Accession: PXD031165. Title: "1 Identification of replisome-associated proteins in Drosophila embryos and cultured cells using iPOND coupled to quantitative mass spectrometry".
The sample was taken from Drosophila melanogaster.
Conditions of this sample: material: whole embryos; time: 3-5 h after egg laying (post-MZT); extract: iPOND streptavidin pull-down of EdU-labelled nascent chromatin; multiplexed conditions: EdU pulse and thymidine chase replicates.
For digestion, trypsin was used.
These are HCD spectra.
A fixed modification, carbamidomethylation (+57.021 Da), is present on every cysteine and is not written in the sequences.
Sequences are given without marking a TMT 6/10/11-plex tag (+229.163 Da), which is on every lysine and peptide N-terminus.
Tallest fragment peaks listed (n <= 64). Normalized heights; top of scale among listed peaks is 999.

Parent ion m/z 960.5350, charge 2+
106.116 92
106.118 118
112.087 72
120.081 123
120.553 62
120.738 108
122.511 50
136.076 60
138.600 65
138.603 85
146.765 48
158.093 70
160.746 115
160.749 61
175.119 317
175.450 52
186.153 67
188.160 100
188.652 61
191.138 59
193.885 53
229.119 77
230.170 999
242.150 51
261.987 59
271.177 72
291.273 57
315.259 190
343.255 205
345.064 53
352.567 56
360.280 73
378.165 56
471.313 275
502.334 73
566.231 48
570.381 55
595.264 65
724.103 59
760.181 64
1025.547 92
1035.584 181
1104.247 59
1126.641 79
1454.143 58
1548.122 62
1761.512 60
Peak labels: y1 +R (175.119) | y4 +TIL (502.334) | y9 (1035.584) | b1 +I (343.255) | b2 +Q (471.313) | b3 +V (570.381) | y1-NH3 (158.093) | y2-NH3 (271.177) | b8-H2O (1025.547) | a1 (315.259) | internal FET (378.165) | imm(R-NH3) (112.087) | imm(F) (120.081) | intact tag (230.170)
Putative peptide: IQVEADGTVFETILR
P(correct): 0.90
Modifications: only the fixed ones | Calculated mass: 1919.0567 Da | Bonds covered: 6 of 14 | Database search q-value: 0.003 | Residues whose order the peaks leave open: E4-D6, G7-E11, T12-L14